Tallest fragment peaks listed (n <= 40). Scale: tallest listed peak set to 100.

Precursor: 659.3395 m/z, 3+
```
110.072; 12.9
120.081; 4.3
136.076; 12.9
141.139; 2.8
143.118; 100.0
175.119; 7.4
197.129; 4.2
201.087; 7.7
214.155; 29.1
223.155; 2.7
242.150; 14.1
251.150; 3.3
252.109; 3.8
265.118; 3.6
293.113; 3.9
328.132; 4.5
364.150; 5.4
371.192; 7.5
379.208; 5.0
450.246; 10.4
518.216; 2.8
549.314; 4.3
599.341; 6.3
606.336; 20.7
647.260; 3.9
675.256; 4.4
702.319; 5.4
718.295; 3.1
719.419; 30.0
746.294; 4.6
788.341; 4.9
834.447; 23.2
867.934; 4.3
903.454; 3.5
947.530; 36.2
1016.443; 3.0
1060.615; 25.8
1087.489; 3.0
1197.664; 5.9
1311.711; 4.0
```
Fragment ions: a1 (143.118), y9 (947.530), y7 (719.419), a2 (214.155), y10 (1060.615), y8 (834.447), y6 (606.336), b2 (242.150), imm(H) (110.072), imm(Y) (136.076), y4 (450.246), internal AE (201.087), b3 (371.192), y1 (175.119), y11(2+) (599.341), y11 (1197.664), internal AEY (364.150), y3 (379.208), y5 (549.314), imm(F) (120.081), y15(2+) (867.934), y12 (1311.711), internal EY (293.113), internal NH (252.109), internal EY-CO (265.118), y16(2+) (903.454), internal HL (251.150), internal HL-CO (223.155)
Sequences that fit: {"[Carbamidomethyl]-IAEYMNHLIDIGVAGFR": 0.85, "anything else": 0.15}
Elemental formula: C89H138N24O25S | Calculated mass: 1974.9986 Da | Error: -1.0 ppm | Bond coverage: 14 of 16 | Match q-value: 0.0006

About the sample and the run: In terms of species, the sample is from Homo sapiens. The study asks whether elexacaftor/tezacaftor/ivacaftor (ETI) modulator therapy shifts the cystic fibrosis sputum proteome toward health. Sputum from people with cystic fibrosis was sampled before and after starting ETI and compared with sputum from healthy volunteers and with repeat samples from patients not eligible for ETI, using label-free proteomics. Conditions of this sample: material: sputum. Protease for the digest: trypsin. MS instrument: Q Exactive HF.